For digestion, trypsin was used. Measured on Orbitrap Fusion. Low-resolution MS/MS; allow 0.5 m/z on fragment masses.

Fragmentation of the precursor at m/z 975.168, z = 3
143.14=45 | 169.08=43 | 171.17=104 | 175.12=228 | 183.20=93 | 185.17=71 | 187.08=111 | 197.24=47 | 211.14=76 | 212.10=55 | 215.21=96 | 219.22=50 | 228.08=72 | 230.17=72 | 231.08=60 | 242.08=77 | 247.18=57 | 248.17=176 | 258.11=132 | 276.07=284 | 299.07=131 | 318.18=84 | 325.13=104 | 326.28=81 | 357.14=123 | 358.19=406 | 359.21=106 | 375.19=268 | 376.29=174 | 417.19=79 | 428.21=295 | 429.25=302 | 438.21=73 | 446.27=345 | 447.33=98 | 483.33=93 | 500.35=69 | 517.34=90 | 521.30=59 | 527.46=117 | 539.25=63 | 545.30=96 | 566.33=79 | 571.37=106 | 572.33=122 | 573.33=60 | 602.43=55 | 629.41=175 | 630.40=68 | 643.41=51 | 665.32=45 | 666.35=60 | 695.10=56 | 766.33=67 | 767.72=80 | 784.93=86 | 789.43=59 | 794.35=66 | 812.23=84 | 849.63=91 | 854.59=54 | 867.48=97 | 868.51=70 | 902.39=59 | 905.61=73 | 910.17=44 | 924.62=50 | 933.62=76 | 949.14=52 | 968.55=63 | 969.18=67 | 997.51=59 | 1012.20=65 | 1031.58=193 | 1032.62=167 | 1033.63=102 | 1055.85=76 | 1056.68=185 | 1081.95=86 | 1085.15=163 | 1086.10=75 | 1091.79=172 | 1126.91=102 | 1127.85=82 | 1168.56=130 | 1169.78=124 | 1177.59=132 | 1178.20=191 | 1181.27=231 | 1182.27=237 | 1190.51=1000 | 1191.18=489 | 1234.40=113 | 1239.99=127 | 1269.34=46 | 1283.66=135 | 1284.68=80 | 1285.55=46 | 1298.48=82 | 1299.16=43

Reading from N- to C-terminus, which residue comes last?
R, arginine.

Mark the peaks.
* 175.12 = y1 +R
* 572.33 = y5
* 629.41 = y6 +G
* 867.48 = y8 +TH
* 1283.66 = y12
* 949.14 = y18^2+
* 1056.68 = y21^2+ +SGA
* 1085.15 = y22^2+ +G
* 1190.51 = y24^2+ +PL
* 1239.99 = y25^2+ +V
* 276.07 = b2 +QF
* 375.19 = b3 +V
* 446.27 = b4 +A
* 545.30 = b5 +V
* 1181.27 = y24-H2O^2+
* 357.14 = b3-H2O
* 358.19 = b3-NH3
* 428.21 = b4-H2O
* 429.25 = b4-NH3
* 248.17 = a2
* 258.11 = b2-H2O or y4^2+
* 359.21 = b3-NH3 iso1
* 447.33 = b4 iso1
* 573.33 = y5 iso1
* 630.40 = y6 iso1
* 868.51 = y8 iso1
* 1284.68 = y12 iso1

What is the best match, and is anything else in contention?
1) QFVAVPLGSGATVEGQVTGEETHGGVQLR | 0.99